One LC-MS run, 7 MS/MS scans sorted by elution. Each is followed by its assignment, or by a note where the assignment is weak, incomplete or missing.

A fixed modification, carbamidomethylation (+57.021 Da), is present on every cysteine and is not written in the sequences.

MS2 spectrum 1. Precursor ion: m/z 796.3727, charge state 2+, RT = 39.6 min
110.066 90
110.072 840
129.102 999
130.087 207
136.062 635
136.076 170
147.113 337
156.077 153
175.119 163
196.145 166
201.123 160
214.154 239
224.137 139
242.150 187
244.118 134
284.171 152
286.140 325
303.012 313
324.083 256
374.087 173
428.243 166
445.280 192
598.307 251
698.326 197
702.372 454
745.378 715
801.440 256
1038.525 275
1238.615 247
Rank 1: no reliable match
Observed mass: 1590.731 Da

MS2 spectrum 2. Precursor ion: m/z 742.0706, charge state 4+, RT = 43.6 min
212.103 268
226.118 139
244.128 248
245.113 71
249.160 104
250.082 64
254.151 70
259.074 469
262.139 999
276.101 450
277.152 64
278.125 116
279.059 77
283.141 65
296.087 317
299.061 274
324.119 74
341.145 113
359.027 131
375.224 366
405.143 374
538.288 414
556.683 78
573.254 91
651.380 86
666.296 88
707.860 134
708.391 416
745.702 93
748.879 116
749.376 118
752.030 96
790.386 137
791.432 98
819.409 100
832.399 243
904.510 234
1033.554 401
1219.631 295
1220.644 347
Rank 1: unassigned
Observed mass: 2964.253 Da

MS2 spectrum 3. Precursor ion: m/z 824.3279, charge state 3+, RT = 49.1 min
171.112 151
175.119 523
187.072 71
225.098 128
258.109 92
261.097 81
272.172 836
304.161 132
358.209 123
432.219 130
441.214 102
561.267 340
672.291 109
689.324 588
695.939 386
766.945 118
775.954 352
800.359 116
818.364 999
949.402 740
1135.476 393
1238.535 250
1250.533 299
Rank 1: IGETHEGAS(+79.97)QMDWMEQEQER
Assignment confidence: 0.65
Other candidates: IGET(+79.97)HEGASQMDWMEQEQER - 0.35
From protein: Elongation factor G (fusA, P80868); Location: 40-59; Observed mass: 2469.962 Da
Assignments for the leading candidate: [(171.112, "b2"), (175.119, "y1"), (187.072, "internal-GE"), (258.109, "internal-EQ"), (304.161, "y2"), (432.219, "y3"), (561.267, "y4"), (672.291, "y5-NH3"), (689.324, "y5"), (800.359, "y6-H2O"), (818.364, "y6"), (949.402, "y7"), (1135.476, "y8")]

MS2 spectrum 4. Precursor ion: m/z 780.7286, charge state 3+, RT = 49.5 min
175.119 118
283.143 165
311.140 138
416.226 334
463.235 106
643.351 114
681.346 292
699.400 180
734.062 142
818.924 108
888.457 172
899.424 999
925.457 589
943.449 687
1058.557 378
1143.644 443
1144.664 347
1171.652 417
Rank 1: IRFPETSGIGIKPVS(+79.97)EEGTSR
Assignment confidence: 0.40
Other candidates: IRFPETSGIGIKPVSEEGTS(+79.97)R - 0.30; IRFPETSGIGIKPVSEEGT(+79.97)SR - 0.15
From protein: Isocitrate dehydrogenase [NADP] (icd, P39126); Location: 179-199; Observed mass: 2339.164 Da
Assignments for the leading candidate: [(175.119, "y1"), (416.226, "b7(2+)"), (643.351, "b5"), (888.457, "b8"), (943.449, "y9-H3PO4"), (1058.557, "b10"), (1171.652, "b11")]

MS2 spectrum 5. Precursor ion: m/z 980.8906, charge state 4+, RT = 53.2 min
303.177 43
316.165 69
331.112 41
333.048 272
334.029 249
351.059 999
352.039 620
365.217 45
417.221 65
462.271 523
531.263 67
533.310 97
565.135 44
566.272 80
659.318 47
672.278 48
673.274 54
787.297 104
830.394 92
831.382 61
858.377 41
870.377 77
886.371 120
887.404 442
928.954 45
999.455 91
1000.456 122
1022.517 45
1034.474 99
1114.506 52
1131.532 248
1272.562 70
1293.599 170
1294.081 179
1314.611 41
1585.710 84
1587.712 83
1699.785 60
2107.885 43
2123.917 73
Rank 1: no confident match
Observed mass: 3919.533 Da

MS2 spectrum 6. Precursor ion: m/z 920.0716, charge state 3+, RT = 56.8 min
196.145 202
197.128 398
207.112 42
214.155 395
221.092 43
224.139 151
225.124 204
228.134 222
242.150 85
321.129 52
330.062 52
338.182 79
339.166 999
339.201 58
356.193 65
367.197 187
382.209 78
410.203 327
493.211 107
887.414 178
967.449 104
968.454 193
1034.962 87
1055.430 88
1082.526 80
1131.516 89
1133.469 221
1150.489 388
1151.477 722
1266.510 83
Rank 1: no confident match
Observed mass: 2757.193 Da

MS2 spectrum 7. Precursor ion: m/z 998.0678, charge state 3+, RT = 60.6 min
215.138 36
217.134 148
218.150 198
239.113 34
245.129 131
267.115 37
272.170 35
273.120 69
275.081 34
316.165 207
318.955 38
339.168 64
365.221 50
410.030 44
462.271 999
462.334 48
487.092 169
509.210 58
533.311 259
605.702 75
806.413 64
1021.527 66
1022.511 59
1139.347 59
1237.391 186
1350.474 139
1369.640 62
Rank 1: no confident match
Observed mass: 2991.182 Da

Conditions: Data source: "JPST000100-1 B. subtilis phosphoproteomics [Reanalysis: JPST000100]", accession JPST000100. Species: Bacillus subtilis. Conditions of this sample: extract: phosphopeptide enrichment. The protease used was trypsin. Mass spectrometer: TripleTOF 5600.